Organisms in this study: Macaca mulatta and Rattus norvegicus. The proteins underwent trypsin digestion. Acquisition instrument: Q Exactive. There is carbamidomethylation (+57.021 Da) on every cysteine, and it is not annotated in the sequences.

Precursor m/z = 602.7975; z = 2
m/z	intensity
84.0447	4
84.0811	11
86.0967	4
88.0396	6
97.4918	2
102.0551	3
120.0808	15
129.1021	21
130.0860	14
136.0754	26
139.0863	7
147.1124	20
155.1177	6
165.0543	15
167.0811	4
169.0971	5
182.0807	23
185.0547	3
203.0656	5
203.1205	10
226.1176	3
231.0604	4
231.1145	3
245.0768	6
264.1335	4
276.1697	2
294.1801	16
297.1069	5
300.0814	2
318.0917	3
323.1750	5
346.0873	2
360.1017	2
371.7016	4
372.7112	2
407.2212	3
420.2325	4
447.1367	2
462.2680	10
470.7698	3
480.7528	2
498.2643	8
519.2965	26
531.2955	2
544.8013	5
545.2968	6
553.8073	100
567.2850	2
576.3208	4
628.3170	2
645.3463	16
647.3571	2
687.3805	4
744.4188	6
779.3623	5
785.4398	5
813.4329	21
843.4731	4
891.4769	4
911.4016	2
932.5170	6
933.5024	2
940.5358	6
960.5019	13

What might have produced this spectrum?
S[+79.9663]PPRPQPAFK
Confidence: confident

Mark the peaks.
Imm-Q-NH3 (84.0447); Imm-K-NH3 (84.0811); Imm-F (120.0808); y1-H2O (129.1021); y1-NH3 (130.0860); y1 (147.1124); b2-H3PO4 (167.0811); internal-PA (169.0971); internal-PQ (226.1176); b3-H3PO4 (264.1335); y2-H2O (276.1697); y2 (294.1801); b6-H3PO4^2 (323.1750); b7-H3PO4^2 (371.7016); b8-H3PO4^2 (407.2212); b4-H3PO4 (420.2325); y4 (462.2680); y8^2 (470.7698); b9-H3PO4^2 (480.7528); y9^2 (519.2965); precursor-H3PO4^2 (553.8073); internal-PPRPQ (576.3208); b6-H3PO4 (645.3463); internal-PRPQPA (647.3571); y6 (687.3805); b8-H3PO4 (813.4329); y7 (843.4731); b8 (911.4016); y8 (940.5358); b9-H3PO4 (960.5019)

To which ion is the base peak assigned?
The annotation at m/z 553.8073 is precursor-H3PO4^2, which stands for the whole peptide after loss of phosphoric acid.

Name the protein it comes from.
Reticulon (RTN4, F6UZQ6, Macaca mulatta), residues 15 to 24.

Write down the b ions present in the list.
b8.

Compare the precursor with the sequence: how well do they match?
From the calculated m/z, 602.7974, an error of +0.2 ppm follows.